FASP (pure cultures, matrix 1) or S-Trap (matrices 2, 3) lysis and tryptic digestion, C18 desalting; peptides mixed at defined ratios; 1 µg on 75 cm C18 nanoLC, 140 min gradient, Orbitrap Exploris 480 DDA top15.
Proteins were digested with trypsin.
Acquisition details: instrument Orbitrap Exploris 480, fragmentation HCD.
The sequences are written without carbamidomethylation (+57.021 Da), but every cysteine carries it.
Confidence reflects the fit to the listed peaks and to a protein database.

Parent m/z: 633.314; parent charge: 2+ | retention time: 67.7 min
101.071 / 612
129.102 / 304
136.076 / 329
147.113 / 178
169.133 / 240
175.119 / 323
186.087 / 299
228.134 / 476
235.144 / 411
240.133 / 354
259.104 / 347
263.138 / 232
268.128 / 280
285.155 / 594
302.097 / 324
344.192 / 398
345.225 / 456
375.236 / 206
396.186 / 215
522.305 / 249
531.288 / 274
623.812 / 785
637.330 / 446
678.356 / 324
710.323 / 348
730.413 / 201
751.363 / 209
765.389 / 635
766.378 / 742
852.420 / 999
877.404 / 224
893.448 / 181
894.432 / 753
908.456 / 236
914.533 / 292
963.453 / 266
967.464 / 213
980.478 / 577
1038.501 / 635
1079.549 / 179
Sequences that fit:
  QGVQSSFADIGR at M+1 (fair, 75%)
  EGVQSSFADIGR (speculative, 15%)
Precursor neutral mass: 1264.613 Da (M+1 peak)
Fragment annotation under the best match: 175.119: y1, 345.225: y3, 531.288: y5, 678.356: y6, 765.389: y7, 852.420: y8, 980.478: y9, 1079.549: y10, 186.087: b2, 285.155: b3, 963.453: y9-NH3, 268.128: b3-NH3, 396.186: b4-NH3, 101.071: a1, 623.812: parent-H2O++, 228.134: int VQ